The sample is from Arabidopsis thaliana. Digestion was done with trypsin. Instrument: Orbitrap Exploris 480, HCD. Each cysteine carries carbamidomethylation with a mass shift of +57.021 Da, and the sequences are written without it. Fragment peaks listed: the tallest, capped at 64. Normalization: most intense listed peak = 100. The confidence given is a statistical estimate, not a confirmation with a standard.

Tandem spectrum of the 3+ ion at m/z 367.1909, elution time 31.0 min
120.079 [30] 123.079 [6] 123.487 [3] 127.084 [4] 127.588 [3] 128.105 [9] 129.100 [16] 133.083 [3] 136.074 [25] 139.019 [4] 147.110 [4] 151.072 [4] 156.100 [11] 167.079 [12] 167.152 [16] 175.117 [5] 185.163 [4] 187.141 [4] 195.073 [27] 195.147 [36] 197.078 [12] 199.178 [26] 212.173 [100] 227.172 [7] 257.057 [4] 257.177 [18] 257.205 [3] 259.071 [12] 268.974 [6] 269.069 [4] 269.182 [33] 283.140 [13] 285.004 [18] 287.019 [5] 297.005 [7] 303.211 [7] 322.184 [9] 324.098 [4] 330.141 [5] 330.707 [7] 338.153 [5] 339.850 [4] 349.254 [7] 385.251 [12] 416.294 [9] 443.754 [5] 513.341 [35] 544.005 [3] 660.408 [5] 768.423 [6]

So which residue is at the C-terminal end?
Lysine (K)

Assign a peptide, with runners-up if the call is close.
  EM(+15.99)YFPIRK: 99%

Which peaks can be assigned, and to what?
{"147.110": "y1", "303.211": "y2", "416.294": "y3", "513.341": "y4", "257.177": "y4++", "660.408": "y5", "330.707": "y5++", "129.100": "y1-H2O", "259.071": "b2-H2O", "120.079": "imm. F", "136.074": "imm. Y"}

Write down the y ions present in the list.
y1, y2, y3, y4 and y5.

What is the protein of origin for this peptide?
Large ribosomal subunit protein uL29z (RPL35A, Q9SF53), residues 111 to 118 (not unique: other genes encoding it, 1).